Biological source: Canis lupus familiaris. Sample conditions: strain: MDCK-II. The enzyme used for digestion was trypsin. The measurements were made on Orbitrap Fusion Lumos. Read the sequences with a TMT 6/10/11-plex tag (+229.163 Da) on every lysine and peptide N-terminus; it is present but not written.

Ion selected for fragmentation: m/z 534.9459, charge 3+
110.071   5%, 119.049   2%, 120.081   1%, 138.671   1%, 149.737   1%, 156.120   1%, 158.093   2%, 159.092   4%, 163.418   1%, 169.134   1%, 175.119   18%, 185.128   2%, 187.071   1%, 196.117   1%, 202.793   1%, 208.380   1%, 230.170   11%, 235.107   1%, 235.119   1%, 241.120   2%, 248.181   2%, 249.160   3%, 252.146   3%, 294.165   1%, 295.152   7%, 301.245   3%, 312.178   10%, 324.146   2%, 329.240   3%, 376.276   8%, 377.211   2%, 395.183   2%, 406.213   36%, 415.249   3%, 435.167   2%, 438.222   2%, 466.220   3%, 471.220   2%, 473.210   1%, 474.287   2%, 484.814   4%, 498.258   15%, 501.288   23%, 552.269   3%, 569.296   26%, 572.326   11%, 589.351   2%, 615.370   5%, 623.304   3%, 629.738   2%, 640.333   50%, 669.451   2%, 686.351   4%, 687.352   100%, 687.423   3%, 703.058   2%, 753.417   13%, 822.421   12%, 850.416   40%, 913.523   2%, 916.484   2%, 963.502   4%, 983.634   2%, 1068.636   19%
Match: VGDADYLAAWHR
Match confidence: 99%
Mods: only the fixed ones | Chemical formula: C70[13C]4H108N19[15N]O20 | Monoisotopic mass: 1601.8153 Da | Precursor mass error: +0.3 ppm | Matched intensity: 75% | Bond coverage: 10 of 11 | Source protein: Histone deacetylase 6 (HDAC6, A0A8C0MR26) | Species: Canis lupus | Measured neutral mass: 1601.816 Da | Residues the ladder does not order: G2-D3
Fragment matches:
110.071   5% (Imm-H), 119.049   2% (?), 120.081   1% (?), 138.671   1% (?), 149.737   1% (?), 156.120   1% (?), 158.093   2% (y1-NH3), 159.092   4% (Imm-W), 163.418   1% (?), 169.134   1% (?), 175.119   18% (y1), 185.128   2% (LA internal), 187.071   1% (DA internal), 196.117   1% (?), 202.793   1% (?), 208.380   1% (?), 230.170   11% (cleaved tag), 235.107   1% (?), 235.119   1% (?), 241.120   2% (y3-NH3++), 248.181   2% (?), 249.160   3% (?), 252.146   3% (?), 294.165   1% (?), 295.152   7% (y2-NH3), 301.245   3% (a1), 312.178   10% (y2), 324.146   2% (WH internal), 329.240   3% (b1), 376.276   8% (?), 377.211   2% (y6++), 395.183   2% (AWH internal), 406.213   36% (?), 415.249   3% (?), 435.167   2% (?), 438.222   2% (?), 466.220   3% (AAWH internal), 471.220   2% (?), 473.210   1% (?), 474.287   2% (?), 484.814   4% (?), 498.258   15% (y3), 501.288   23% (b3), 552.269   3% (y4-NH3), 569.296   26% (y4), 572.326   11% (b4), 589.351   2% (?), 615.370   5% (?), 623.304   3% (y5-NH3), 629.738   2% (?), 640.333   50% (y5), 669.451   2% (?), 686.351   4% (?), 687.352   100% (b5), 687.423   3% (?), 703.058   2% (?), 753.417   13% (y6), 822.421   12% (a6), 850.416   40% (b6), 913.523   2% (?), 916.484   2% (y7), 963.502   4% (b7), 983.634   2% (?), 1068.636   19% (?)